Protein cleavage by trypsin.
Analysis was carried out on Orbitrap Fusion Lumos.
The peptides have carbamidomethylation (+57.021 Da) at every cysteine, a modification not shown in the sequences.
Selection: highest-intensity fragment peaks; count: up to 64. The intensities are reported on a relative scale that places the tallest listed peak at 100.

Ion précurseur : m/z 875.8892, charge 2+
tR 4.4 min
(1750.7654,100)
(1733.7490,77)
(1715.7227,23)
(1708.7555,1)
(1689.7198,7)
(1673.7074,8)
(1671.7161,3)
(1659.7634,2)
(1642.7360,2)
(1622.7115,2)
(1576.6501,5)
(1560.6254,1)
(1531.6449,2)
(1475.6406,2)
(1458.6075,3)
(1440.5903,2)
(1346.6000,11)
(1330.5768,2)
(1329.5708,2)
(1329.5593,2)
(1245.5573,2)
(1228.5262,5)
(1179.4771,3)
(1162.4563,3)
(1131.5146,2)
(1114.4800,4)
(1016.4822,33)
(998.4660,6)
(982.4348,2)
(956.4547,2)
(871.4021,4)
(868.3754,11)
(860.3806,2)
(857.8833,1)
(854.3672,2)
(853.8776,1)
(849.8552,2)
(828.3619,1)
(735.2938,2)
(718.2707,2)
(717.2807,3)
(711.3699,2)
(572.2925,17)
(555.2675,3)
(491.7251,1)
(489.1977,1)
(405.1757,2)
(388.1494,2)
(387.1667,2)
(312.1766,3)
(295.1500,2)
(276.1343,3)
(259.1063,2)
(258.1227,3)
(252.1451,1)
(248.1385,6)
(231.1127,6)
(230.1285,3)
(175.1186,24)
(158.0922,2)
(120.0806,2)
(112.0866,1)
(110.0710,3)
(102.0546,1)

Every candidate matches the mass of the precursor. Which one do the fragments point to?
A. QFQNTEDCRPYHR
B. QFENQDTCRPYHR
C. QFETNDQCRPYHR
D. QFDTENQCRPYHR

Candidate C, QFETNDQCRPYHR.

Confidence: very strong, 99%
Peak identities: 102.05 (imm E) | 110.07 (imm H) | 112.09 (imm R-NH3) | 120.08 (imm F) | 158.09 (y1-NH3) | 175.12 (y1) | 248.14 (a2) | 258.12 (b2-H2O) | 259.11 (b2-NH3) | 276.13 (b2) | 295.15 (y2-NH3) | 312.18 (y2) | 387.17 (b3-H2O) | 388.15 (b3-NH3) | 405.18 (b3) | 489.20 (b4-NH3) | 555.27 (y4-NH3) | 572.29 (y4) | 711.37 (y5-NH3) | 717.28 (b6-H2O) | 718.27 (b6-NH3) | 735.29 (b6) | 871.40 (y6-NH3) | 1016.48 (y7) | 1114.48 (y8-NH3) | 1131.51 (y8) | 1162.46 (b9-NH3) | 1179.48 (b9) | 1228.53 (y9-NH3) | 1245.56 (y9) | 1329.57 (y10-NH3) | 1330.58 (y10-NH3 isotope) | 1346.60 (y10) | 1458.61 (y11-NH3) | 1475.64 (y11) | 1576.65 (b12) | 1622.71 (y12) | 1750.77 (p)